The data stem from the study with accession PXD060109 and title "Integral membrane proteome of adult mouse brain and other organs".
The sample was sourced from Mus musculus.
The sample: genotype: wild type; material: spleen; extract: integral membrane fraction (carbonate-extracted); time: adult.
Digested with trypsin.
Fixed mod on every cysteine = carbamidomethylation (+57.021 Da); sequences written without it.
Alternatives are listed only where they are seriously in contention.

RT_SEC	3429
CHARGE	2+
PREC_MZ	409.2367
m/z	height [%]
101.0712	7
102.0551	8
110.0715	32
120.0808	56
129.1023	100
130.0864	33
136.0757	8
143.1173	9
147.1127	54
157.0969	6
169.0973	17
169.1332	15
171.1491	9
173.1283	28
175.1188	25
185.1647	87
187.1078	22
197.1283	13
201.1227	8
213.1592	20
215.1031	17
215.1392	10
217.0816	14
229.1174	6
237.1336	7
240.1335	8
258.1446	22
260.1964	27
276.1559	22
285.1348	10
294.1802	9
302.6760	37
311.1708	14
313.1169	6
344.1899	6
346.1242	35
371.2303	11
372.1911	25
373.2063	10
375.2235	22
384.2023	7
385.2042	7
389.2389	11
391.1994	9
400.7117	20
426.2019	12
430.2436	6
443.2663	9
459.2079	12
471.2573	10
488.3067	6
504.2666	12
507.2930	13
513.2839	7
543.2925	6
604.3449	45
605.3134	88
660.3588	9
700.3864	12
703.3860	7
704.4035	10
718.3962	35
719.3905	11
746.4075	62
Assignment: VLTDELK
Estimated confidence: very strong
Also possible: -
Monoisotopic mass: 816.4593 Da
Share of listed intensity explained: 42%
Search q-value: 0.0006
From protein: Transforming growth factor-beta-induced protein ig-h3 (Tgfbi, P82198)
Species: Mus musculus
Observed mass: 816.459 Da
Stretches of unproven order: none
Ions assigned: 102.0551: Imm-E; 129.1023: y1-H2O; 130.0864: y1-NH3; 147.1127: y1; 185.1647: a2; 213.1592: b2; 260.1964: y2; 346.1242: TDE internal; 371.2303: y3-H2O; 389.2389: y3; 459.2079: LTDE internal; 504.2666: y4; 605.3134: y5; 700.3864: y6-H2O; 718.3962: y6